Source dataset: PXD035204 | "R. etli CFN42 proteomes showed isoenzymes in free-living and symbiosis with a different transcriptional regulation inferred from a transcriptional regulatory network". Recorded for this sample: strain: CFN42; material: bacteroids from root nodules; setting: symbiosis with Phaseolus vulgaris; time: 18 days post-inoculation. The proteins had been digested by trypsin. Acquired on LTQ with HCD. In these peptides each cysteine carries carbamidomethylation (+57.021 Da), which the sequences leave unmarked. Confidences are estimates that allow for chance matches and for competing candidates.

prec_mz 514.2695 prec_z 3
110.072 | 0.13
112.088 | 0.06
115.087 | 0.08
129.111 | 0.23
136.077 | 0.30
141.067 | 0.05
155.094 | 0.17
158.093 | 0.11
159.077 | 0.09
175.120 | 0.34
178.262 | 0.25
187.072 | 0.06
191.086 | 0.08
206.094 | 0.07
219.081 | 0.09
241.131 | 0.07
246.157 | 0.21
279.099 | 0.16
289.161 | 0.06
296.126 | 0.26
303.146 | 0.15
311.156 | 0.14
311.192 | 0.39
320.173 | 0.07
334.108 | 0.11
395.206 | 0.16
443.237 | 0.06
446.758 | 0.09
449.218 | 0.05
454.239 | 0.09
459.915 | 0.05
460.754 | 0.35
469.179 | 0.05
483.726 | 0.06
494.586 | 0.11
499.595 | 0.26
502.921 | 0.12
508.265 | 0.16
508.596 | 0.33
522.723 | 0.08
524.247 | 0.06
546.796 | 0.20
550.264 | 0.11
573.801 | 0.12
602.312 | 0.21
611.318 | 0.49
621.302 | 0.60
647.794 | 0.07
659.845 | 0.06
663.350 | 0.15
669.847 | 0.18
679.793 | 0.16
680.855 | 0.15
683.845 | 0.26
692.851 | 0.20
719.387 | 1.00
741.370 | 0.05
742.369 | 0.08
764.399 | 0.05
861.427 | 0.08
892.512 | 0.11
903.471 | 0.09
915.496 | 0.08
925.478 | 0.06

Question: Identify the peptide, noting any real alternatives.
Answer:
1. YRETITRPEGYR (0.99)

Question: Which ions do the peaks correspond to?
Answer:
y1 175.12
y3 395.21
y4 524.25
y5 621.30
y5^2+ 311.16
y9^2+ 546.80
y10^2+ 611.32
y11^3+ 459.92
b2 320.17
b3 449.22
b4 550.26
b5 663.35
b6 764.40
b7^2+ 460.75
b9^2+ 573.80
b10^2+ 602.31
b11^2+ 683.85
y1-NH3 158.09
y7-NH3 861.43
y11-NH3^2+ 680.86
b2-NH3 303.15
b7-NH3 903.47
p-H2O^3+ 508.27
p-NH3^3+ 508.60
EG-CO internal 159.08
EG internal 187.07
R-NH3 immonium 112.09
Y immonium 136.08